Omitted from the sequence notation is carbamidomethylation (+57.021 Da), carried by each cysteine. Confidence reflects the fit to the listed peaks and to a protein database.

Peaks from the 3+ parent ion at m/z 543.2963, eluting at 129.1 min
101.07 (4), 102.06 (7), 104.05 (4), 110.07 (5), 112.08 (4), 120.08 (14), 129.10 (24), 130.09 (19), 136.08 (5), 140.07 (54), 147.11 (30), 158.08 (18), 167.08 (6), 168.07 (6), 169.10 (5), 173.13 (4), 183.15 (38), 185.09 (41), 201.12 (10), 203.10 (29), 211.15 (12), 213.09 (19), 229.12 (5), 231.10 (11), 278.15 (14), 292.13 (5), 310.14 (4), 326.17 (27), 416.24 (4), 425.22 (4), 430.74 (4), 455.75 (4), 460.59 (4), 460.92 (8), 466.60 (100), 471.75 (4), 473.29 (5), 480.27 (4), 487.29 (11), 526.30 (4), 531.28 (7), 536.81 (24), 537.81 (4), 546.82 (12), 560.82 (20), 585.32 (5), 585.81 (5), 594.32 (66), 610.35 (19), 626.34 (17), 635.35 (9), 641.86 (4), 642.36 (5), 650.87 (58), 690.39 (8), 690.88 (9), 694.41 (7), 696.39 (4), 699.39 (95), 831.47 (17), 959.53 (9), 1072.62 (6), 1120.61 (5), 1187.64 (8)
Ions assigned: 147.11 -> y1, 278.15 -> y2, 425.22 -> y3, 694.41 -> y5, 831.47 -> y6, 416.24 -> y6^2+, 959.53 -> y7, 480.27 -> y7^2+, 536.81 -> y8^2+, 1187.64 -> y9, 594.32 -> y9^2+, 650.87 -> y10^2+, 699.39 -> y11^2+, 466.60 -> y11^3+, 231.10 -> b2, 129.10 -> y1-H2O, 130.09 -> y1-NH3, 471.75 -> y7-NH3^2+, 585.32 -> y9-H2O^2+, 585.81 -> y9-NH3^2+, 641.86 -> y10-H2O^2+, 690.39 -> y11-H2O^2+, 690.88 -> y11-NH3^2+, 213.09 -> b2-H2O, 310.14 -> b3-H2O, 102.06 -> a1, 203.10 -> a2, 183.15 -> int(PL-CO), 201.12 -> int(LD-CO), 211.15 -> int(PL), 229.12 -> int(LD), 326.17 -> int(PLD), 101.07 -> immonium Q, 104.05 -> immonium M, 110.07 -> immonium H, 120.08 -> immonium F, 642.36 -> y10-H2O^2+ M+1
Proposed peptides:
- ETPLDLQHRLFMK (99%)
Calculated monoisotopic mass: 1626.8552 Da
Mass error: +7.3 ppm
Matched intensity: 71%
Backbone bonds with an ion: 10 of 12
Protein's organism: Homo sapiens
Precursor neutral mass: 1626.867 Da
Order not shown by the fragments: E1-T2, R9-L10

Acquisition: The specimen is from Homo sapiens. The sample was digested using trypsin. Fragmented using HCD.